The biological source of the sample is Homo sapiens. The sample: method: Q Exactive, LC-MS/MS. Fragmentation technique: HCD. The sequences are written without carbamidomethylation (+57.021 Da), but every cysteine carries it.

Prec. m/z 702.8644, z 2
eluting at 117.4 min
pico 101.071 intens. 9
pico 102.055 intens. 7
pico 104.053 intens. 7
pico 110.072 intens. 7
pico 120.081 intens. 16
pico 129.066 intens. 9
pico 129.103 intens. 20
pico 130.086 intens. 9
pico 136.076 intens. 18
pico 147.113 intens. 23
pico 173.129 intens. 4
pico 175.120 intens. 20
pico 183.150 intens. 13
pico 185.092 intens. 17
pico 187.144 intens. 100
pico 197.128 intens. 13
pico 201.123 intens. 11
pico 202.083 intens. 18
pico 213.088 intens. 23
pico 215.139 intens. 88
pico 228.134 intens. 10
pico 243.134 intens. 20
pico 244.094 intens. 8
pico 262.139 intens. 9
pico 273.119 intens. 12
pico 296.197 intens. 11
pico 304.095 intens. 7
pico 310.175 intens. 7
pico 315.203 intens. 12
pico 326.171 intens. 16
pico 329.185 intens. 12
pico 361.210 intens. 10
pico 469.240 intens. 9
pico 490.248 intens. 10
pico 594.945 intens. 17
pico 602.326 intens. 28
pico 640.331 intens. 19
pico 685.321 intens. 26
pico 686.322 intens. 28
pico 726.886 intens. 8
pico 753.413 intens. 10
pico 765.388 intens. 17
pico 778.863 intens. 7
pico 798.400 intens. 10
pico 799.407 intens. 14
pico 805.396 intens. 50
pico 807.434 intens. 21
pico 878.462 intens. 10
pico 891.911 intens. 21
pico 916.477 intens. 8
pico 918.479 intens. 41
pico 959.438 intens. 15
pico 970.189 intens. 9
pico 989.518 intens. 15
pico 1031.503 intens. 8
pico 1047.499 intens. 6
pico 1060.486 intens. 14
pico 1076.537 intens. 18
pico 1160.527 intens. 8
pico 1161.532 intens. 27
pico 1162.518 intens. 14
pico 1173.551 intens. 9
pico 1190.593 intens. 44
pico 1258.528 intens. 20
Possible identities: {"TLNSAISDIEVDK": "near certain, 99%"}
Mods: none | Molecular formula: C59H101N15O24 | Intensity explained: 50% | Backbone bonds with an ion: 9 of 12 | From protein: Valine--tRNA ligase (VARS1, P26640) | Position in protein: 480-492 | Species: Homo sapiens | Measured neutral mass: 1403.714 Da | Stretches of unproven order: T1-L2, S7-I9
Peaks accounted for: 102.055 imm E; 129.103 y1-H2O; 130.086 y1-NH3; 147.113 y1; 173.129 IS-CO internal; 187.144 a2; 197.128 b2-H2O; 201.123 IS internal; 202.083 NS internal; 215.139 b2; 228.134 LN internal; 243.134 IE internal; 262.139 y2; 273.119 NSA internal; 329.185 b3; 361.210 y3; 469.240 b5-H2O; 490.248 y4; 805.396 y7; 918.479 y8; 989.518 y9; 1076.537 y10; 1173.551 y11-NH3; 1190.593 y11